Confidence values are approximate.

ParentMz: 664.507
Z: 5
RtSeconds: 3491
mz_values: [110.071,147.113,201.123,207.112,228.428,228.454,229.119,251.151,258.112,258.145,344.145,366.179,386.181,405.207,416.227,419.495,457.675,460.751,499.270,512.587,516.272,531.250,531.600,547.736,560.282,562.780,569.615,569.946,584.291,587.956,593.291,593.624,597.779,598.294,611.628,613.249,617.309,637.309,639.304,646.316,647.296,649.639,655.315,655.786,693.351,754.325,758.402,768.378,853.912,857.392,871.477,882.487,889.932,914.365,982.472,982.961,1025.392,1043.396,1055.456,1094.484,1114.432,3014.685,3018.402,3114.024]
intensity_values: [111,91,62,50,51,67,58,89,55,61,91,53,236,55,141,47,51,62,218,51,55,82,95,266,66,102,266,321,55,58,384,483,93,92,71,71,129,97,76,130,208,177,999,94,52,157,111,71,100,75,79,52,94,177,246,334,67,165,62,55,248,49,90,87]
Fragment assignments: 147.11 = y1 +K; 639.30 = y5; 754.33 = y6 +D; 914.37 = y7 +C[Carbamidomethyl]; 457.68 = y7^2; 1043.40 = y8 +E; 1114.43 = y9 +A; 251.15 = b2 +HI; 366.18 = b3 +D; 597.78 = b10^2; 768.38 = b13^2 +ILD; 512.59 = b13^3; 531.60 = b14^3 +G; 853.91 = b15^2 +N; 569.62 = b15^3; 593.29 = b16^3 +A; 982.47 = b18^2 +AD; 655.32 = b18^3; 258.15 = y2-H2O; 1025.39 = y8-H2O; 613.25 = y10-NH3^2; 201.12 = internal ID-CO; 229.12 = internal ID; 110.07 = imm. H; 569.95 = b15^3 isotope; 593.62 = b16^3 isotope
ID: HIDIHPENTHILDGNAADLQAEC[Carbamidomethyl]DSFEEK (secure, 99%)
Matched intensity: 54%
Bonds covered: 14 of 28
Order taken from the database: H1-I2, I4-H10, I11-D13, A17-D18, L19-Q20, S25-E28

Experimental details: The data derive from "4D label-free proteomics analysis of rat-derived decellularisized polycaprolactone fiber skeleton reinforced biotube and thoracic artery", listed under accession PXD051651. Organism(s): Rattus norvegicus. Conditions of this sample: material: decellularized polycaprolactone fiber reinforced biotube. enzyme=trypsin. Spectra were recorded on Orbitrap Fusion using HCD fragmentation.